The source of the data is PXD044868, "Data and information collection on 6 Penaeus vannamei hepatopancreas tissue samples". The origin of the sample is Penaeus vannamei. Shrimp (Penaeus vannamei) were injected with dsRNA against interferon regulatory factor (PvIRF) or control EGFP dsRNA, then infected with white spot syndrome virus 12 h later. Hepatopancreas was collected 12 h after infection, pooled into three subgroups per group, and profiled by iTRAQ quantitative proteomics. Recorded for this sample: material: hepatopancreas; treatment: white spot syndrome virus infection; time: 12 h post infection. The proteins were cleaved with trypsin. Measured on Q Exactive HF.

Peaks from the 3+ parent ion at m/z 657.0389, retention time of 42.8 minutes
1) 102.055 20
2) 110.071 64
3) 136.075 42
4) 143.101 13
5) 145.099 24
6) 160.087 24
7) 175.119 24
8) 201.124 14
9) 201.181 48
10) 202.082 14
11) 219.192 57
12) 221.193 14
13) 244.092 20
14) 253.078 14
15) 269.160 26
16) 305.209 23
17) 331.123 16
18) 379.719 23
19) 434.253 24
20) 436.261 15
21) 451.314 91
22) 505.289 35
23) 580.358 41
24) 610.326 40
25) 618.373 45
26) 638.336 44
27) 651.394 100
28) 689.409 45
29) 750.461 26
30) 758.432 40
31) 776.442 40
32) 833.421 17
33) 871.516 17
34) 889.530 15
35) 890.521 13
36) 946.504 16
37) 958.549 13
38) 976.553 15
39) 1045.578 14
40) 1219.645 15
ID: [iTRAQ8plex]-EALASLSNEVAEK[iTRAQ8plex] (very high)
Modified residues: an iTRAQ 8-plex tag on the N-terminus and an iTRAQ 8-plex tag on K13; Chemical formula: C71[13C]14H145N21[15N]2O29; Share of listed intensity explained: 56%; Bond coverage: 11 of 12; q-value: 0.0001; Protein match: Putative glycine--tRNA ligase (C7M84_013897, A0A3R7Q420); Species: Penaeus vannamei; Precursor neutral mass: 1968.095 Da; Peptide ends: one end was not made by the enzyme
Explained peaks:
1) 102.055 20 <immonium E>
2) 110.071 64 <n/a>
3) 136.075 42 <n/a>
4) 143.101 13 <n/a>
5) 145.099 24 <n/a>
6) 160.087 24 <n/a>
7) 175.119 24 <n/a>
8) 201.124 14 <internal-SL>
9) 201.181 48 <n/a>
10) 202.082 14 <internal-SN>
11) 219.192 57 <n/a>
12) 221.193 14 <n/a>
13) 244.092 20 <internal-NE>
14) 253.078 14 <n/a>
15) 269.160 26 <n/a>
16) 305.209 23 <tag ion>
17) 331.123 16 <internal-SNE>
18) 379.719 23 <n/a>
19) 434.253 24 <b1+>
20) 436.261 15 <n/a>
21) 451.314 91 <y1+>
22) 505.289 35 <b2+>
23) 580.358 41 <y2+>
24) 610.326 40 <n/a>
25) 618.373 45 <b3+>
26) 638.336 44 <n/a>
27) 651.394 100 <y3+>
28) 689.409 45 <b4+>
29) 750.461 26 <y4+>
30) 758.432 40 <b5-H2O+>
31) 776.442 40 <b5+>
32) 833.421 17 <n/a>
33) 871.516 17 <b6-H2O+>
34) 889.530 15 <b6+>
35) 890.521 13 <n/a>
36) 946.504 16 <n/a>
37) 958.549 13 <b7-H2O+>
38) 976.553 15 <b7+>
39) 1045.578 14 <n/a>
40) 1219.645 15 <b9+>